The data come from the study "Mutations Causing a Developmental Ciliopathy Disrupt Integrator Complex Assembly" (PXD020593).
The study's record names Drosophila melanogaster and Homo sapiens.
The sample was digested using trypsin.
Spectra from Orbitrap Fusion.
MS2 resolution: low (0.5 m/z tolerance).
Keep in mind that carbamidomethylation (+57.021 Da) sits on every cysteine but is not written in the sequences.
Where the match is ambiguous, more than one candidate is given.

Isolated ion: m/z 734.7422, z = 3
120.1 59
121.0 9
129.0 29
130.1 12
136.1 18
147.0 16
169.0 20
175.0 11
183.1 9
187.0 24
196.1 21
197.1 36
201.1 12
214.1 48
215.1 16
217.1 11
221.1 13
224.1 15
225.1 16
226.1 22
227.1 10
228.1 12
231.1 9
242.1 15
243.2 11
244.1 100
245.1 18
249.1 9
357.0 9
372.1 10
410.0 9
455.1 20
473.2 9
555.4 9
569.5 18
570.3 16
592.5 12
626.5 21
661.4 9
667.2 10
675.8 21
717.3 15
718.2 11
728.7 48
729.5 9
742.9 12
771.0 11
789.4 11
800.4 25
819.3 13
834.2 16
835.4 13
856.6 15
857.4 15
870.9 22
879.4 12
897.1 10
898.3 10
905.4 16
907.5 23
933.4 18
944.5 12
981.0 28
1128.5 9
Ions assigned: imm. F 120.1, y1-18 129.0, imm. Y 136.1, y1 147.0, a2 214.1, b2-18 224.1, b2-17 225.1, y2-18 226.1, b2 242.1, y2 244.1, y3 357.0, b3-17 372.1, b4-17 473.2, y10^2 592.5, prec-18^3 728.7, y13^2 742.9, y14^2 800.4, y7 834.2, y15^2 857.4, y16^2 907.5, y8 933.4, y17^2 981.0
Sequences that fit:
1. QIFTIDLTSHLVLNYSIPK (confidence 0.99)
Modified residues: none
Elemental formula: C103H164N24O29
Precursor error: -2.2 ppm
Explained intensity: 49%
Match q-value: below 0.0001
Protein match: Integrator complex subunit 2 (IntS2, Q9VX31)
Position in protein: 975-993
Species: Drosophila melanogaster
Neutral mass: 2201.205 Da